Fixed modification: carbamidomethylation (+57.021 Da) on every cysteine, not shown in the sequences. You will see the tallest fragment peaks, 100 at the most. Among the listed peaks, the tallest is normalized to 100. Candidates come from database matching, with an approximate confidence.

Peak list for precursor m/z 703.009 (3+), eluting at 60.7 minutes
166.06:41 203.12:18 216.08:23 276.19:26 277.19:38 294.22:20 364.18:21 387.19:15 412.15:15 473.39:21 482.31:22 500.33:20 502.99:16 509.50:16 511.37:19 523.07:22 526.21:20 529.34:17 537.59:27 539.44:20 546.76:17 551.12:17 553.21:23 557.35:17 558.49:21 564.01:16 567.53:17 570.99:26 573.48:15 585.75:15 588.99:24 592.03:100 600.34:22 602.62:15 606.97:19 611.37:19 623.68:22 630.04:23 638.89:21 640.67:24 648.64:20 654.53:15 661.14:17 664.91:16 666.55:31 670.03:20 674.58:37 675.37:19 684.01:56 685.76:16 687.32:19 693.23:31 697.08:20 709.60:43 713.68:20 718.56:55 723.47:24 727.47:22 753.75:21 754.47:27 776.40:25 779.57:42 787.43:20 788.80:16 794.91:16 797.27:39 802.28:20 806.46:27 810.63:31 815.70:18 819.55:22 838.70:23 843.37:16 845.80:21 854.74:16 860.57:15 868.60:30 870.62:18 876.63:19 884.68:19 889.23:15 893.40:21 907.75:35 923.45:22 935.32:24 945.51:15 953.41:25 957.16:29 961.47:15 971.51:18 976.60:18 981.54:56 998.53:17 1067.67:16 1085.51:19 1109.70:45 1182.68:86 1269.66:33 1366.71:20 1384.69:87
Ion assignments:
y(1)+ +F 166.06
y(2)+ +Q 294.22
y(7)+ 723.47
b(2)+ +SD 203.12
b(4)+ +PS 387.19
b(5)+ +I 500.33
b(9)+ 981.54
b(10)+ +Q 1109.70
b(11)+ +C 1269.66
b(12)+ +D 1384.69
b(12)++ 693.23
b(17)++ 907.75
b(18)++ +Q 971.51
y(3)-NH3+ 364.18
b(12)-H2O+ 1366.71
b(12)-H2O++ 684.01
b(15)-H2O++ 819.55
b(9)-H2O++ or b(5)-H2O+ 482.31
precursor-H2O+++ 697.08
Proposed sequence: SDPSIVRLLQCDPSSASQF - almost certain, 99%
Mods: only the fixed ones; Calculated monoisotopic mass: 2106.0052 Da; Stretches of unproven order: S1-D2, P3-S4, V6-L9, P13-S17

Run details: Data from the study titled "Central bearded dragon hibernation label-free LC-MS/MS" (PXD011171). The sample was obtained from Pogona vitticeps. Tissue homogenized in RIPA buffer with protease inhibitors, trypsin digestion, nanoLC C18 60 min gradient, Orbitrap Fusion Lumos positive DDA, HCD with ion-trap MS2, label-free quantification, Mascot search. For digestion, trypsin was used. Instrument of acquisition: Orbitrap Fusion Lumos. Fragment m/z values are accurate only to about 0.5.